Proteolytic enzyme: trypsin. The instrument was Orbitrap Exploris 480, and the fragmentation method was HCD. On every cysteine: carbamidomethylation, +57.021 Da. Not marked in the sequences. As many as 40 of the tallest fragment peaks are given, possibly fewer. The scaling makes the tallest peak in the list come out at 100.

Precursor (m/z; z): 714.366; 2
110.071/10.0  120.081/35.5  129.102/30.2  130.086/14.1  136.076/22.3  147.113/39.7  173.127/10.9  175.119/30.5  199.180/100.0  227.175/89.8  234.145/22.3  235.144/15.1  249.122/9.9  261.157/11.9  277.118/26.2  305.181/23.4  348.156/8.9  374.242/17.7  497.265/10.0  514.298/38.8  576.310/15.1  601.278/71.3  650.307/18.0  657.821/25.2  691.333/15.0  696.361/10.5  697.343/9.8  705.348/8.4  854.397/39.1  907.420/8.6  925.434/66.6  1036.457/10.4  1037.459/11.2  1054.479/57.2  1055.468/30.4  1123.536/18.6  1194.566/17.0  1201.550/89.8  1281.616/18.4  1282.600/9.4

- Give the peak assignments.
  y1 +K (147.113) | y2 +S (234.145) | y3 +A (305.181) | y5 +RD (576.310) | y6 +D (691.333) | y7 +Y (854.397) | y8 +A (925.434) | y9 +E (1054.479) | y10 +F (1201.550) | y10(2+) (601.278) | y11(2+) +L (657.821) | b2 +LL (227.175) | b3 +F (374.242) | b9 (1123.536) | b10 +A (1194.566) | b11 +S (1281.616) | y1-H2O (129.102) | y1-NH3 (130.086) | y8-H2O (907.420) | y9-H2O (1036.457) | y9-NH3 (1037.459) | a2 (199.180) | precursor-H2O(2+) (705.348) | int. FE-CO (249.122) | int. FE (277.118) | int. FEA (348.156) | immonium F (120.081) | immonium Y (136.076)

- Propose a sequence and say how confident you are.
  LLFEAYDRDASK - very high